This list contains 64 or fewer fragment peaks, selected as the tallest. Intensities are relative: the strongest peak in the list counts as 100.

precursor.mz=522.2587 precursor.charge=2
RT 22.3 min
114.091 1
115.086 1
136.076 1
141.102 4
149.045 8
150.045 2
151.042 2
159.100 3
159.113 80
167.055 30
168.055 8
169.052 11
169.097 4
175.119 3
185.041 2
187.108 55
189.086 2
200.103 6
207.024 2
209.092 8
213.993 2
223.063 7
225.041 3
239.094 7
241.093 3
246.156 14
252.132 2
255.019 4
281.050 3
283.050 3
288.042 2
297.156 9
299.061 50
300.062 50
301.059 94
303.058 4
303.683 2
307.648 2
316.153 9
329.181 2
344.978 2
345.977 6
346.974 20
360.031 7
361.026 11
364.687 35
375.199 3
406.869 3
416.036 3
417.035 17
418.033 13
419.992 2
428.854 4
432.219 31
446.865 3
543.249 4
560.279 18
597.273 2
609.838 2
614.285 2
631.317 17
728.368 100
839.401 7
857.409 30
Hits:
1. SVEPAQGEAR (prob. 99%)
Modified residues: none; Elemental formula: C42H70N14O17; Error: -1.4 ppm; Stretches of unproven order: S1-V2
Peaks accounted for:
114.091 1 ?
115.086 1 ?
136.076 1 ?
141.102 4 ?
149.045 8 ?
150.045 2 ?
151.042 2 ?
159.100 3 ?
159.113 80 a2
167.055 30 ?
168.055 8 ?
169.052 11 ?
169.097 4 b2-H2O
175.119 3 y1
185.041 2 ?
187.108 55 b2
189.086 2 ?
200.103 6 int(AQ)
207.024 2 ?
209.092 8 ?
213.993 2 ?
223.063 7 ?
225.041 3 ?
239.094 7 ?
241.093 3 ?
246.156 14 y2
252.132 2 ?
255.019 4 ?
281.050 3 ?
283.050 3 ?
288.042 2 ?
297.156 9 int(PAQ)
299.061 50 ?
300.062 50 ?
301.059 94 ?
303.058 4 ?
303.683 2 ?
307.648 2 y6-NH3++
316.153 9 b3
329.181 2 ?
344.978 2 ?
345.977 6 ?
346.974 20 ?
360.031 7 ?
361.026 11 ?
364.687 35 y7++
375.199 3 y3
406.869 3 ?
416.036 3 ?
417.035 17 ?
418.033 13 ?
419.992 2 ?
428.854 4 ?
432.219 31 y4
446.865 3 ?
543.249 4 y5-NH3
560.279 18 y5
597.273 2 ?
609.838 2 ?
614.285 2 y6-NH3
631.317 17 y6
728.368 100 y7
839.401 7 y8-H2O
857.409 30 y8

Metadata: The sample originates from Homo sapiens. The method of fragmentation was HCD.